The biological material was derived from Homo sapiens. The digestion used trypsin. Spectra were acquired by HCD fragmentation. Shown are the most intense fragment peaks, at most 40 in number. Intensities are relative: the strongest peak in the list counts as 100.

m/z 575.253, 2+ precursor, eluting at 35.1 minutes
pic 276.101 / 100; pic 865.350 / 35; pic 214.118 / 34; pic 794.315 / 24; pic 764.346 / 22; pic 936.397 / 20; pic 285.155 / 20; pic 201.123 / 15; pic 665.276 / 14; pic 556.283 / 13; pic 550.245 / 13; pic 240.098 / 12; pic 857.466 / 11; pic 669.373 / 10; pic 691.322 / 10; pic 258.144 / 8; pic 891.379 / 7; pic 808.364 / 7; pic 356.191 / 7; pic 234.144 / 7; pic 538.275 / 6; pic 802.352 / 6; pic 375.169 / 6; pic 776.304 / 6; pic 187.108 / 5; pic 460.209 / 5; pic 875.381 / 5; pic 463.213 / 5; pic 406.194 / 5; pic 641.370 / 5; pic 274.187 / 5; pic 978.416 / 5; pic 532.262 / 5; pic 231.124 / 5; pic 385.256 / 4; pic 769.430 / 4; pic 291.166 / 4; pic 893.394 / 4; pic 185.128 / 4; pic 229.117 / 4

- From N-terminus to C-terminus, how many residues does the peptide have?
  12 residues long.

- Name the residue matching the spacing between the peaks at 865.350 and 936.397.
  Taking the difference yields 71.047, in agreement with alanine (A), residue mass 71.037.

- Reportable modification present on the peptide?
  Reportable modification: yes; carbamylation on the N-terminus.

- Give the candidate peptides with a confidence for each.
  (carb)-GLAAEDSGGDSK, probability 0.99

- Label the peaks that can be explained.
  214.118 b2
234.144 y2
285.155 b3
356.191 b4
406.194 y4
463.213 y5
550.245 y6
665.276 y7
776.304 y8-H2O
794.315 y8
865.350 y9
936.397 y10